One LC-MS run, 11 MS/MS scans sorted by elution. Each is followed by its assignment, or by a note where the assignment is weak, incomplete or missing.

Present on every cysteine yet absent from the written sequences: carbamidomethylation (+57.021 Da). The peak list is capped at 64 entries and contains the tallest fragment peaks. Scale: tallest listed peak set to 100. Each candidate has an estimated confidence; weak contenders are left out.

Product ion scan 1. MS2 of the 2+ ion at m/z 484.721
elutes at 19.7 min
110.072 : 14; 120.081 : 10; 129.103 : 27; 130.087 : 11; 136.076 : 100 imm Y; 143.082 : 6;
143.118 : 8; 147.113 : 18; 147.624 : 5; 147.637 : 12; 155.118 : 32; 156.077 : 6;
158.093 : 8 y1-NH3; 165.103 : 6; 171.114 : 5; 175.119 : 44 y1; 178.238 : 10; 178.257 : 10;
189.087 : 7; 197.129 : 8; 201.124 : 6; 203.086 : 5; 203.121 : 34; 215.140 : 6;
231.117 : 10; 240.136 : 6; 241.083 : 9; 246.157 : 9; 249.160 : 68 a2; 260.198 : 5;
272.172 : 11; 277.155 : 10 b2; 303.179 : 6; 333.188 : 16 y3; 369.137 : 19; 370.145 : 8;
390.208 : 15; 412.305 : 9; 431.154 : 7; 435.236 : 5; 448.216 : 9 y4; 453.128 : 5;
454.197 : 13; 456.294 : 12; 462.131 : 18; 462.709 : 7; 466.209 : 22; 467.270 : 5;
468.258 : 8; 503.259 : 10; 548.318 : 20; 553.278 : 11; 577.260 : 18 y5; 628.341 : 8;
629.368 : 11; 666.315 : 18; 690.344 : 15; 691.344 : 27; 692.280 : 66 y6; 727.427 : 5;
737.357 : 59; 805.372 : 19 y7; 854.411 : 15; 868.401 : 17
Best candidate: YLDEDTGR
Match confidence: high, 99%
Next best: nothing close
Chemical formula: C40H61N11O17

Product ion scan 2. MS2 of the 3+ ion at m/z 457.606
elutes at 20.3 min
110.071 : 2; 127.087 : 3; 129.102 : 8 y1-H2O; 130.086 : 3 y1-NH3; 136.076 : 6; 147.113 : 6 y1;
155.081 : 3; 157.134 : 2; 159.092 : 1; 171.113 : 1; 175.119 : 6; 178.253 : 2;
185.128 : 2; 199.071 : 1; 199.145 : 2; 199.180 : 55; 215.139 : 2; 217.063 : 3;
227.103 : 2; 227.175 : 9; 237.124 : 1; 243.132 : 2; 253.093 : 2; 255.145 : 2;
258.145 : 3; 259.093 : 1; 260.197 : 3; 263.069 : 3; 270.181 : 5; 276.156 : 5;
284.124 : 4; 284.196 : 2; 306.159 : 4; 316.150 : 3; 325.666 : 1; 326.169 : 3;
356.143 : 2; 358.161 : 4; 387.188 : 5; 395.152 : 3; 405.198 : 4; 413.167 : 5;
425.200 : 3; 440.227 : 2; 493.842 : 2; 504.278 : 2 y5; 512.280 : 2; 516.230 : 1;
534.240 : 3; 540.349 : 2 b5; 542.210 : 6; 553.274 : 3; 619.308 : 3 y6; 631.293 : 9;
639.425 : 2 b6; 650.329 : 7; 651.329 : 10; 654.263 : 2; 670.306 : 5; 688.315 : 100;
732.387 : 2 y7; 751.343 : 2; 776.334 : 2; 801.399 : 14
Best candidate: KINAIVLDN(deam)GGKK
Match confidence: low, 40%
Next best: other (low, 60%)

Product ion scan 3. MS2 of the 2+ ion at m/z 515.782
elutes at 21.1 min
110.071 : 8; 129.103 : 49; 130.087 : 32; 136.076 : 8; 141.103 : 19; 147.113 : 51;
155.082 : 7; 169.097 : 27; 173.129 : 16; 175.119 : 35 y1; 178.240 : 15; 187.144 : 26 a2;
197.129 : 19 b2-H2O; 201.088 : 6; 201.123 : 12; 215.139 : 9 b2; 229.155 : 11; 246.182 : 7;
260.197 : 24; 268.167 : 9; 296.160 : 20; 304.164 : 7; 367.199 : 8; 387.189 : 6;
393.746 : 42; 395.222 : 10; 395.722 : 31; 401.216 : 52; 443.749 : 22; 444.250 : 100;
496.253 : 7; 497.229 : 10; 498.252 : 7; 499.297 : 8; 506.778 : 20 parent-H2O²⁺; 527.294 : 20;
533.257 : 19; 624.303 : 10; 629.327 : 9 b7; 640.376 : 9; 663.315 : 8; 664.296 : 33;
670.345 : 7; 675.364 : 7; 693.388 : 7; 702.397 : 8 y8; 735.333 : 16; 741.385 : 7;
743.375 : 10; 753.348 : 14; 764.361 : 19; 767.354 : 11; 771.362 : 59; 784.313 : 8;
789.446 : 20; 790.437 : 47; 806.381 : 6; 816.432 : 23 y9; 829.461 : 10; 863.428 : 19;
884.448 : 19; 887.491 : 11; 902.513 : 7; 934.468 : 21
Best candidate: TLNGSGVAVGR
Match confidence: very low, 35%
Next best: other (medium, 65%)

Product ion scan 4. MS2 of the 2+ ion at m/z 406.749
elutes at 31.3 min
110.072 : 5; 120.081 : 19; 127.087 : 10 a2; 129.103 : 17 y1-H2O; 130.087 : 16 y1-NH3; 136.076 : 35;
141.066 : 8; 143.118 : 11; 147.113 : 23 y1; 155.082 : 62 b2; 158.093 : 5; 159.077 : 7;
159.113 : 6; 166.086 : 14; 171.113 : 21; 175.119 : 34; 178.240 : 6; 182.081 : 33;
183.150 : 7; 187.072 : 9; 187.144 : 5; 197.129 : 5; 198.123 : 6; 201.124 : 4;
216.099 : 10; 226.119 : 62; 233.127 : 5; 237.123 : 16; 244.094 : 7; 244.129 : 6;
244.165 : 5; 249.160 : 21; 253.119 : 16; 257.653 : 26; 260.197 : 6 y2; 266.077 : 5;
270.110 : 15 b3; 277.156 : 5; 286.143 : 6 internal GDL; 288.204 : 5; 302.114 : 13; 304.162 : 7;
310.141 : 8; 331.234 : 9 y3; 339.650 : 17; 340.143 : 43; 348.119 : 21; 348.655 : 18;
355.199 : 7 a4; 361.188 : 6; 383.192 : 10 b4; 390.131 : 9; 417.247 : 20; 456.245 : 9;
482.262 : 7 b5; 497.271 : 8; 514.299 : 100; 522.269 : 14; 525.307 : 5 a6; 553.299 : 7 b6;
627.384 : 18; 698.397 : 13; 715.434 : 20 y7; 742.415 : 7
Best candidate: PGDLVAIK
Match confidence: high, 99%
Next best: nothing close
Chemical formula: C37H65N9O11; From protein: 4Fe-4S ferredoxin, iron-sulfur binding protein (Moth_1109, Q2RJG6)

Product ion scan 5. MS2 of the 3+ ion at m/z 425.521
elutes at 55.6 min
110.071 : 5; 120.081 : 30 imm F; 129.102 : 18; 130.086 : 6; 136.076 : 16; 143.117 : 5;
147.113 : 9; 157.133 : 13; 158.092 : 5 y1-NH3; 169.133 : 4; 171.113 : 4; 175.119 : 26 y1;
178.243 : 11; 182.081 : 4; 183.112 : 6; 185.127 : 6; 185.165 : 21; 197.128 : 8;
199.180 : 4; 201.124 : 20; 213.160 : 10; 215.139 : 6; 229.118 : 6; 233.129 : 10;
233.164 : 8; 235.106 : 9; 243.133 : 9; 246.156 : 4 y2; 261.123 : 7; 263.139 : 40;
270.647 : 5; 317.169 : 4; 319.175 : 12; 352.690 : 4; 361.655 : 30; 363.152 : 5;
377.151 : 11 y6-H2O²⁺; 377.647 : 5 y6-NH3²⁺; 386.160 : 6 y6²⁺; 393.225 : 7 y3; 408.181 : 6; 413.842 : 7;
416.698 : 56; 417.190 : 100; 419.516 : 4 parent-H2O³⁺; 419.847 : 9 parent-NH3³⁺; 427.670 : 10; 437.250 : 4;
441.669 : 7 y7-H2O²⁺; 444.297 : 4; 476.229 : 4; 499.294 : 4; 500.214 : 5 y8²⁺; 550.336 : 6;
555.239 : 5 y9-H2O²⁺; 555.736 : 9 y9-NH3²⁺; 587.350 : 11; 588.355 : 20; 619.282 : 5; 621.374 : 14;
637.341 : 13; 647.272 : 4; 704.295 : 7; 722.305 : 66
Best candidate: FQVEPNEFAR with a calcium ion in place of two protons (+37.947 Da); the site is not settled
Match confidence: low, 55%
Next best: other (low, 45%)

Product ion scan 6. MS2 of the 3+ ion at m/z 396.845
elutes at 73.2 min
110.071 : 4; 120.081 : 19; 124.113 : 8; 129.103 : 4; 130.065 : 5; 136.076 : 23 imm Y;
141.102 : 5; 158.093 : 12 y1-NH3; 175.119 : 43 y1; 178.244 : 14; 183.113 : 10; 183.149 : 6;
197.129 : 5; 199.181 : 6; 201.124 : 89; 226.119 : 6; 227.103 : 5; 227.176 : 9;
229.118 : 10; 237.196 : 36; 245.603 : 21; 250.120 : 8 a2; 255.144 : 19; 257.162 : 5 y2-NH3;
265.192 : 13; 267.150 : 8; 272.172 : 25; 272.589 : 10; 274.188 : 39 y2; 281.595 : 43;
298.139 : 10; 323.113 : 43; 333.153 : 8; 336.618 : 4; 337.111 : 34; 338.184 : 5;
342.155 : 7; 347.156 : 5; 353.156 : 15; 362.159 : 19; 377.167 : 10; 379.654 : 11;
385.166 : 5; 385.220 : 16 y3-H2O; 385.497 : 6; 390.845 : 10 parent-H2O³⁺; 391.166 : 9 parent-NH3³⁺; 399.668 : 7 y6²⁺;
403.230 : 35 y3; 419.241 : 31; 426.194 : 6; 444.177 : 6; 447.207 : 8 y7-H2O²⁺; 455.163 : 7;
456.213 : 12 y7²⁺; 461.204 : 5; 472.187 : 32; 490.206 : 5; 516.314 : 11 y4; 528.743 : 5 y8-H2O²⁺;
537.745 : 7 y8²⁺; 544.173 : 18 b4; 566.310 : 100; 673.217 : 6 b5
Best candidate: NYLDELEVR and a calcium ion in place of two protons (+37.947 Da), position not fixed by the fragments
Match confidence: fairly high, 90%
Next best: nothing close

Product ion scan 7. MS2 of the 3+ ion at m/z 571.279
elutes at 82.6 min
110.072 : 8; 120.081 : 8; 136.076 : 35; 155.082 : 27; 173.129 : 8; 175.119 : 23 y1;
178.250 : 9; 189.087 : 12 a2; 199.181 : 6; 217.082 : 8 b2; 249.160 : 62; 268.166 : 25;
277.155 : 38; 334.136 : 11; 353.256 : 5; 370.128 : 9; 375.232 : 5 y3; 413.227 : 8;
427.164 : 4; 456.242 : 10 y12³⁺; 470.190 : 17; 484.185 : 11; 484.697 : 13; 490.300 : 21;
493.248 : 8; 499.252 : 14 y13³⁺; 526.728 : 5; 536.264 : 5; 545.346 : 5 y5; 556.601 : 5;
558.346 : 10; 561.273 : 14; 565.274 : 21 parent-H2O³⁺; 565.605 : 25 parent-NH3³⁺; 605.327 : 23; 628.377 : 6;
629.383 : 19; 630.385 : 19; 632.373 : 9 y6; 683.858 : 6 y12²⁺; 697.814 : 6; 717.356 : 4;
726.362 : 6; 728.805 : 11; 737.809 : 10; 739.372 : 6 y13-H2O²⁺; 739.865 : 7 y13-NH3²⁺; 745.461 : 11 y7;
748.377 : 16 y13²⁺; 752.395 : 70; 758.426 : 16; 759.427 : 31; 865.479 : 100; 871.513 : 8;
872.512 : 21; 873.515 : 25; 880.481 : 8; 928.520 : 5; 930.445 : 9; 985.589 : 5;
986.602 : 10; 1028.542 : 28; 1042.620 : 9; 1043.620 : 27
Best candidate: SEEEIINNLSAVTVR with a calcium ion in place of two protons (+37.947 Da) (unlocalised)
Match confidence: low, 40%
Next best: other (low, 60%)

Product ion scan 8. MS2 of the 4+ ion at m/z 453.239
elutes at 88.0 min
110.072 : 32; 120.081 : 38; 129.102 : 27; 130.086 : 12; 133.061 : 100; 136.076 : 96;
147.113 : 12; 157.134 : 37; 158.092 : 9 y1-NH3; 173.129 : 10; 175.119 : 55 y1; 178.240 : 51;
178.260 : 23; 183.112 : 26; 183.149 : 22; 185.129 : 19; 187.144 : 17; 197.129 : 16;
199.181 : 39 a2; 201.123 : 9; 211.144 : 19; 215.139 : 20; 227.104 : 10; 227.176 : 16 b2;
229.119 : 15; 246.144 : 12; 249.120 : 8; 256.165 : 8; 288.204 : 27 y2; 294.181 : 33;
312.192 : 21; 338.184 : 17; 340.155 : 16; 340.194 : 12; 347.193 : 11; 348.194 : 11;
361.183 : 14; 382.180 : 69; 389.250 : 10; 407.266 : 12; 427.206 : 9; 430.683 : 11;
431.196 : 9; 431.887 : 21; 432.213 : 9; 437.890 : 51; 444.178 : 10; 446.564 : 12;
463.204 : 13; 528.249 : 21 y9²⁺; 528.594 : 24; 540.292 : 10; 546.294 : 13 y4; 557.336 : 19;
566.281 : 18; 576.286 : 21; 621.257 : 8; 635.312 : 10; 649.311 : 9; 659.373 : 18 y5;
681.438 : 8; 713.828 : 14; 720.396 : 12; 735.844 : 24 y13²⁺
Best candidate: IIITNTVTAADIEELR plus a potassium ion in place of a proton (+37.956 Da), site not determined
Match confidence: low, 40%
Next best: other (low, 60%)

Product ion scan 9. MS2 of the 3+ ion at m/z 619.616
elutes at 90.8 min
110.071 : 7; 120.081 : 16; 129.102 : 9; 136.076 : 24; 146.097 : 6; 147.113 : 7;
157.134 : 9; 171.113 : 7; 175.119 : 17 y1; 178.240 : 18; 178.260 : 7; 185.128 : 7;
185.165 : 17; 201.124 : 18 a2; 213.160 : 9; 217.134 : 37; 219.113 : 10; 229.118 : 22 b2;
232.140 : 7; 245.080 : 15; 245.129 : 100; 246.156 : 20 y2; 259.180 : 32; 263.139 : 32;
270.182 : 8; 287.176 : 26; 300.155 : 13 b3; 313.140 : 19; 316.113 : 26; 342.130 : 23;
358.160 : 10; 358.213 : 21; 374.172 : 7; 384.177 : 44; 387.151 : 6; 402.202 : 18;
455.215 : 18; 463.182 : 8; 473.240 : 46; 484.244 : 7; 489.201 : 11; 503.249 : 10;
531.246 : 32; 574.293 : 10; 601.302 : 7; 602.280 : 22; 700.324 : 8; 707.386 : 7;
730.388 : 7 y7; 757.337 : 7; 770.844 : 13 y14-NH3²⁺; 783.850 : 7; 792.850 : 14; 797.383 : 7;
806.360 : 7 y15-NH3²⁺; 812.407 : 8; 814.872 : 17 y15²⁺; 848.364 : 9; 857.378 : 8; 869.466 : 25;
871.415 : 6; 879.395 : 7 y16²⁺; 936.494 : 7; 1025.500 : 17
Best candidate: VEALMDEVTTAVQADAR with a calcium ion in place of two protons (+37.947 Da) (unlocalised)
Match confidence: low, 40%
Next best: other (low, 60%)

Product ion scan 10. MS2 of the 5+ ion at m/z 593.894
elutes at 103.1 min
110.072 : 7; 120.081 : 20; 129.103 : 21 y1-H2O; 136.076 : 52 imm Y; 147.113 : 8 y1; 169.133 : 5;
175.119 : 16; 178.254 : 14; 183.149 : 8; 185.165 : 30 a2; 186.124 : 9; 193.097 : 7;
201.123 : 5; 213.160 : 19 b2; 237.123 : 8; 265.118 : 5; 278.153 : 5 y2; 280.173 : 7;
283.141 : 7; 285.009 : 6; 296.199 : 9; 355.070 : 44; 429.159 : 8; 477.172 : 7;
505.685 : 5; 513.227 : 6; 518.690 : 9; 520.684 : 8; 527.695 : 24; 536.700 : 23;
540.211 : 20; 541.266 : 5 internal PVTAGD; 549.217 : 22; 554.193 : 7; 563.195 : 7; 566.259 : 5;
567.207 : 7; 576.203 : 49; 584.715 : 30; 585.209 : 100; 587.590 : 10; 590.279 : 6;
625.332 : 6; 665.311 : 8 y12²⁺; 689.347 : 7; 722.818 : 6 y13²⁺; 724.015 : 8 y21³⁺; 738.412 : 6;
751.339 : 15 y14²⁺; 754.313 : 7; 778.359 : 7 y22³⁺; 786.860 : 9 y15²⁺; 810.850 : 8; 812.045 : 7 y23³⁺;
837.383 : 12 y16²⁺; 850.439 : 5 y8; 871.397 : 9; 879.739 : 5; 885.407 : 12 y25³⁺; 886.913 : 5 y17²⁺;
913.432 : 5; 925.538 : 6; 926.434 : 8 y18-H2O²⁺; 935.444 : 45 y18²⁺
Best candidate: IVVGYTYDGKPVTAGDLEAQGSMALLMK with a calcium ion in place of two protons (+37.947 Da) (unlocalised)
Match confidence: fairly high, 90%
Next best: nothing close

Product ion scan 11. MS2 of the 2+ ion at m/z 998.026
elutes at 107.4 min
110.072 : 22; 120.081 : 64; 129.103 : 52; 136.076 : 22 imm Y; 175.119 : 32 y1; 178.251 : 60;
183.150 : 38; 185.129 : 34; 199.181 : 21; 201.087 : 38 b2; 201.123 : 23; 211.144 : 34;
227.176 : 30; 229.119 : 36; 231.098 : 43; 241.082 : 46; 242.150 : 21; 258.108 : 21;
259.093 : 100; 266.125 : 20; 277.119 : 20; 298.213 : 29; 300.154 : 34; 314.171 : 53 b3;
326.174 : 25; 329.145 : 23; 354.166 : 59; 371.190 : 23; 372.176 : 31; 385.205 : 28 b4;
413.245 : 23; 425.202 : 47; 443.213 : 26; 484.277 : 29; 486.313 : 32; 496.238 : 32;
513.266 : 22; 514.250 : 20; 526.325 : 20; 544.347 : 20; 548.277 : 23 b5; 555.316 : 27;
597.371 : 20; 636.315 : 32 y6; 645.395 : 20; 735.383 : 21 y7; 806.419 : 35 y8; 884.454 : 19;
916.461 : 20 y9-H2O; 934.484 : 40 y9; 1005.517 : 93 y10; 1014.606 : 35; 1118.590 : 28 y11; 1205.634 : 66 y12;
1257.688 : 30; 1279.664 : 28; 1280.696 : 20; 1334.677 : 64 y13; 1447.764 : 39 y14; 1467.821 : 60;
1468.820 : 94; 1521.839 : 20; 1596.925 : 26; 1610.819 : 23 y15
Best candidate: AEIAYLESIAQAVSMAATR
Match confidence: fairly high, 90%
Next best: nothing close
Chemical formula: C86H143N23O29S; From protein: Rqc2 homolog RqcH (rqcH, Q2RK36)

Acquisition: Sample from Moorella thermoacetica ATCC 39073. The enzyme used for digestion was trypsin. The mass spectrometer used was Orbitrap Fusion Lumos, with HCD as the fragmentation method.